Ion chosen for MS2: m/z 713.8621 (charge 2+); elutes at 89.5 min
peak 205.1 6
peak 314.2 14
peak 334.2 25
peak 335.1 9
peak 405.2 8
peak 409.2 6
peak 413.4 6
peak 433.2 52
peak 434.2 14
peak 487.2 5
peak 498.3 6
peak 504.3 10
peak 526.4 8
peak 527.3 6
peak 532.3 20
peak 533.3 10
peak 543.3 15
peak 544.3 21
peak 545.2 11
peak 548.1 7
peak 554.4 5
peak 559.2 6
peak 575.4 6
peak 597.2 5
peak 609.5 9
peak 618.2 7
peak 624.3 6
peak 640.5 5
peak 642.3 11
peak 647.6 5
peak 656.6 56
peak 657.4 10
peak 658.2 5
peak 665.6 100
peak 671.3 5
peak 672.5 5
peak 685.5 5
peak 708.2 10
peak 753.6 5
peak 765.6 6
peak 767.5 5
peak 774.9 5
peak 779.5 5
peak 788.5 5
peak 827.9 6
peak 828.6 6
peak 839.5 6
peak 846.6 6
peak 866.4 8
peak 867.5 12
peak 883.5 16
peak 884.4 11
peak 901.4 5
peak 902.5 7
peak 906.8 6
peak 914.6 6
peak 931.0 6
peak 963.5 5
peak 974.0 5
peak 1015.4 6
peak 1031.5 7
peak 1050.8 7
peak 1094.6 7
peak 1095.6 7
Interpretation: VDVVLNDGAPNVGAS, probability 90%
Modified residues: none | Mass error: -0.2 ppm | Matched intensity: 16% | Bond coverage: 7 of 14 | Protein match: pre-rRNA 2'-O-ribose RNA methyltransferase FTSJ3 (FTSJ3, Q8IY81) | Position in protein: 111-125 | Precursor neutral mass: 1425.710 Da | Specificity: one end was not made by the enzyme | Residues whose order the peaks leave open: V1-V3, G8-A9, P10-N11, V12-S15
Peak identities: [(544.3, "y6"), (672.5, "y8"), (901.4, "y10"), (314.2, "b3"), (413.4, "b4"), (526.4, "b5"), (640.5, "b6"), (883.5, "b9"), (1094.6, "b11"), (866.4, "b9-NH3"), (963.5, "b10-NH3"), (498.3, "a5")]

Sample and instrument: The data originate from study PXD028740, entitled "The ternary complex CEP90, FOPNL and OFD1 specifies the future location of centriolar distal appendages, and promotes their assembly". Species of origin: Homo sapiens. Experimental condition: strain: HEK293 Flp-In T-REx; material: centrosome-nucleus complexes; extract: streptavidin pull-down (BioID). The sample was digested using trypsin. Fragmentation: CID; instrument: Orbitrap Fusion. Fragment m/z values are accurate only to about 0.5.